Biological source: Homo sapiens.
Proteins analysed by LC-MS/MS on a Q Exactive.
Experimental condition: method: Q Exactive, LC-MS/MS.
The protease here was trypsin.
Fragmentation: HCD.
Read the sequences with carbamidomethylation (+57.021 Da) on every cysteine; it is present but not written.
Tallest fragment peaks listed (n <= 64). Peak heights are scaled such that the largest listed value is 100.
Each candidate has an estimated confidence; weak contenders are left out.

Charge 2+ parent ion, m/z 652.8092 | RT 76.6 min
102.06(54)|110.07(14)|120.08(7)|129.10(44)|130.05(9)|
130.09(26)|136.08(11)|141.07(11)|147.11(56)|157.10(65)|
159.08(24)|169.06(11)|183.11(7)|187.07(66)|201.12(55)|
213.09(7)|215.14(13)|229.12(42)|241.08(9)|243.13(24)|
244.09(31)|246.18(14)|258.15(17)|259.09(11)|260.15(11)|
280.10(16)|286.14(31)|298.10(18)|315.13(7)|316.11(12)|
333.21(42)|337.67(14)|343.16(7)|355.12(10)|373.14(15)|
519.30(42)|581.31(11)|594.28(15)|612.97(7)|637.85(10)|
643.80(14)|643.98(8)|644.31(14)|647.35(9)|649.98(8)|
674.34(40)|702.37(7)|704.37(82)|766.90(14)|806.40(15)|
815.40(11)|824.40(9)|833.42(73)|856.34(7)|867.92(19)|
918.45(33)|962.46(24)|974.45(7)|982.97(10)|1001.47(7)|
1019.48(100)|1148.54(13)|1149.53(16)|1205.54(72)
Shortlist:
#1 VGEGEEGQWSVK (confidence 99%)
Calculated mass: 1303.6044 Da
Mass error: -0.5 ppm
Protein match: Hexokinase-4 (GCK, P35557)
Residues: 91-102
Organism: Homo sapiens
Neutral mass: 1303.604 Da
Fragment matches:
m/z 102.06: imm(E)
m/z 129.10: a2+
m/z 130.09: y1-NH3+
m/z 147.11: y1+
m/z 157.10: b2+
m/z 159.08: internal GE-CO
m/z 169.06: internal GE-H2O
m/z 187.07: internal GE
m/z 241.08: internal EE-H2O
m/z 244.09: internal GEG
m/z 246.18: y2+
m/z 258.15: a3+
m/z 259.09: internal EE
m/z 286.14: b3+
m/z 298.10: internal EGE-H2O
m/z 315.13: internal EGQ
m/z 316.11: internal EGE
m/z 333.21: y3+
m/z 343.16: b4+
m/z 373.14: internal GEGE
m/z 519.30: y4+
m/z 594.28: y11-H2O++
m/z 643.80: parent-H2O++
m/z 644.31: parent-H2O++ isotope
m/z 647.35: y5+
m/z 704.37: y6+
m/z 833.42: y7+
m/z 962.46: y8+
m/z 1001.47: y9-H2O+
m/z 1019.48: y9+
m/z 1205.54: y11+